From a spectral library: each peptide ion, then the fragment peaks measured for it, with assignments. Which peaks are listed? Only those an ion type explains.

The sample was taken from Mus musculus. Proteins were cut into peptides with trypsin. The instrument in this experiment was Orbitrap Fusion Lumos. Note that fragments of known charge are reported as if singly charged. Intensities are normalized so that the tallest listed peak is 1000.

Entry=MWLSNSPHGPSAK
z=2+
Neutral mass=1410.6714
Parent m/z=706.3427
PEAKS
  129.102 133 y1-H2O
  147.113 55 y1
  159.091 99 immonium W
  272.175 68 WL-CO internal
  290.132 825 a2
  300.170 38 WL internal
  318.127 682 b2
  402.236 85 y4
  431.211 62 b3
  459.257 247 y5
  491.241 49 y10^2
  596.315 113 y6
  632.308 82 y12-NH3^2
  640.822 72 y12^2
  675.355 40 y7-H2O
  693.365 394 y7
  780.396 111 y8
  894.442 236 y9
  963.464 52 y10-H2O
  964.451 58 y10-NH3
  981.474 890 y10
  1076.545 88 y11-H2O
  1077.528 67 y11-NH3
  1094.557 1000 y11
  1280.639 78 y12
$$$$
Estimated confidence: 99%